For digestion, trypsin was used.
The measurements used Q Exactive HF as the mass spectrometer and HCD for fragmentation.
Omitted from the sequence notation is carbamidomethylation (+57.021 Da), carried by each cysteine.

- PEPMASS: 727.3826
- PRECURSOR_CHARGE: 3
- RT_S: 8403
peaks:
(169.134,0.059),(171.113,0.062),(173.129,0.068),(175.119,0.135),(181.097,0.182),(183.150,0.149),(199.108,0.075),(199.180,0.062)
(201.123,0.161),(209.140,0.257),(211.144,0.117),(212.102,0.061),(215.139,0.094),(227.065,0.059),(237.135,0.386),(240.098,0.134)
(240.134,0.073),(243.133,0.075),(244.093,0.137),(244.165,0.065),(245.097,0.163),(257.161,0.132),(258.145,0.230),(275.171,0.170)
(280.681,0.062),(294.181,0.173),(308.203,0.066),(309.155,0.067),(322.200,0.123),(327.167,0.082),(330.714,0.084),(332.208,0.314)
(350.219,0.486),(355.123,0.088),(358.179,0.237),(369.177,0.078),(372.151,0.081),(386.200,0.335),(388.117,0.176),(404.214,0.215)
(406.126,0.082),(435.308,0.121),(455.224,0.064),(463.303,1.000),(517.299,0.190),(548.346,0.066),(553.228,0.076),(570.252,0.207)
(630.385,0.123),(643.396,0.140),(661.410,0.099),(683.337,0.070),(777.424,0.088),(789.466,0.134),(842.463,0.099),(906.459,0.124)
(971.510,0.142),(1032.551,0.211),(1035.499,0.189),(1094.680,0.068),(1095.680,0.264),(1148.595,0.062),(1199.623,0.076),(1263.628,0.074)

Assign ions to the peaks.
{"y(2)": 275.171, "y(3)": 404.214, "y(4)": 517.299, "y(5)": 630.385, "y(6)": 777.424, "y(7)": 906.459, "y(8)": 1035.499, "y(9)": 1148.595, "y(10)": 1263.628, "b(2)": 237.135, "b(3)": 350.219, "b(4)": 463.303, "b(5)^2": 280.681, "b(6)": 661.410, "b(7)": 789.466, "b(9)": 1032.551, "y(2)-H2O": 257.161, "y(2)-NH3": 258.145, "y(3)-H2O": 386.200, "y(7)-CH4SO": 842.463, "y(8)-CH4SO": 971.510, "y(10)-CH4SO": 1199.623, "b(3)-H2O": 332.208, "b(6)-H2O": 643.396, "b(6)-H2O^2": 322.200, "a(2)": 209.140, "a(4)": 435.308, "int(PT-CO)": 171.113, "int(PT-H2O)": 181.097, "int(LP-CO)": 183.150, "int(PT)": 199.108, "int(LP)": 211.144, "int(IE-CO)": 215.139, "int(IE)": 243.133, "int(QD)": 244.093, "int(PTQ-H2O)": 309.155, "int(PTQ)": 327.167, "int(QQD)": 372.151, "int(EEM(+15.99)-H2O)": 388.117, "int(EEM(+15.99))": 406.126, "int(PTQQ)": 455.224, "int(PTQQD)": 570.252, "int(PTQQDI)": 683.337}

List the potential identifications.
HVLLPTQQDIEEM(+15.99)LLEQK (0.99)

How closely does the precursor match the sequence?
Taking 727.3804 as the calculated m/z, the error equals +3.0 ppm.

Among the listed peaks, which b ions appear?
b2, b3, b4, b5, b6, b7 and b9.